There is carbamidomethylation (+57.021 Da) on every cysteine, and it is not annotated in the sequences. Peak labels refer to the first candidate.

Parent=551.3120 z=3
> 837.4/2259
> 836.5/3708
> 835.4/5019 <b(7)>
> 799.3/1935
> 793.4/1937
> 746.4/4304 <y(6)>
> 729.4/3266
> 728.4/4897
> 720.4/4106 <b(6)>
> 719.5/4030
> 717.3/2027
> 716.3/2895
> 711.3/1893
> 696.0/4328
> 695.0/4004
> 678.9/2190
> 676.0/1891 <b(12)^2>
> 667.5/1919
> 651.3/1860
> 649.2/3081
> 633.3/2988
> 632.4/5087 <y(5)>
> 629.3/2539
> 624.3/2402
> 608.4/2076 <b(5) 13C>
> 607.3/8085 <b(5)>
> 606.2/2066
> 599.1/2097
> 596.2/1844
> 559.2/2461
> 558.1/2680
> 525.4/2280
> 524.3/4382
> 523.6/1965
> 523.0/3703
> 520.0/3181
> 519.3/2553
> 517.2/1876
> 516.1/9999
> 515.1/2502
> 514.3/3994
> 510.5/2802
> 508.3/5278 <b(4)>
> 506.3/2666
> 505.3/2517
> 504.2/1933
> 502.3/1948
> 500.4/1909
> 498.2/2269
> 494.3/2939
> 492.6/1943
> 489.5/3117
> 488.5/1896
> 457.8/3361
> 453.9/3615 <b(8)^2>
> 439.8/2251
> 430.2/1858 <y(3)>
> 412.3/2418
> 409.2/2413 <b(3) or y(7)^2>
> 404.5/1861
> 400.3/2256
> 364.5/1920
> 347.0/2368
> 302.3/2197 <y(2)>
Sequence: LR[Label:13C(6)15N(4)]EVVLDANTTQFK[Label:13C(6)15N(2)]
ID confidence: confident, 99%
PTMs: a heavy SILAC label on R2 and a heavy SILAC label on K14
Elemental formula: C60[13C]12H120N14[15N]6O23
Theoretical neutral mass: 1650.9060 Da
Precursor mass error: +4.9 ppm
Bond coverage: 8 of 13
Source protein: 1-phosphatidylinositol 4,5-bisphosphate phosphodiesterase beta-3 (PLCB3, Q01970)
Position in protein: 1068-1081
Taxon: Homo sapiens
Stretches of unproven order: L1-V4, F13-K14

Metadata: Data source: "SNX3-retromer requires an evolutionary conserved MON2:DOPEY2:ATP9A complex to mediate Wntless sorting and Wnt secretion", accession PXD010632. organism=Homo sapiens. The sample: strain: RPE-1; material: cell lysate; extract: GFP nanotrap immunoprecipitation; silac channels: GFP (light), GFP-SNX3 (medium), GFP-SNX12 (heavy). Peptides were produced with trypsin as the protease. The spectra come from LTQ Orbitrap Velos, and fragmentation was by CID. Low-resolution MS/MS; allow 0.5 m/z on fragment masses.